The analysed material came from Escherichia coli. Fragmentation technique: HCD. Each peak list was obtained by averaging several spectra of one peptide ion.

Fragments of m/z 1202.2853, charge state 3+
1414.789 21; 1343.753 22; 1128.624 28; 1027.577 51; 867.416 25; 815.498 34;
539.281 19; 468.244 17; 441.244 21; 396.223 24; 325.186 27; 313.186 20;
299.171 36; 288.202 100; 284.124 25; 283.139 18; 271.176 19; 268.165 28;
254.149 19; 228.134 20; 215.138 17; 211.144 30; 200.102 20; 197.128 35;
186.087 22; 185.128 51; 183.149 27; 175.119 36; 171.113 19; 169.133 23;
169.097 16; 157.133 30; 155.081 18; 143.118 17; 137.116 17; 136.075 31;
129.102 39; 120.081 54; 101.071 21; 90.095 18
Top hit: ALAGAGLTC[Carbamidomethyl]TTFEN[Deamidated]GAEVLEALASKTPDVLLSDIR [90%]
PTMs: carbamidomethylation on C9 and deamidation on N14
Molecular formula: C156H258N40O55S
Calculated mass: 3603.8342 Da
Cleavages seen: 10 of 34
Source protein: DNA-binding transcriptional regulator NtrC (glnG, P0AFB8)
Location: 22-56
Residues the ladder does not order: A1-L2, A3-G4, A5-G6, L7-L22, S24-K25, P27-D28, V29-D33
Peak labels: 120.081 is F immonium | 143.118 is int GL-CO | 157.133 is a2 | 171.113 is int GL | 175.119 is y1 | 185.128 is b2 | 186.087 is int GAG | 197.128 is int LT-H2O | 200.102 is int AGA | 215.138 is int LT | 271.176 is y2-NH3 | 288.202 is y2 | 299.171 is int GAGL | 313.186 is b4 | 441.244 is b6 | 815.498 is y7 | 1027.577 is y9 | 1128.624 is y10 | 1343.753 is y12 | 1414.789 is y13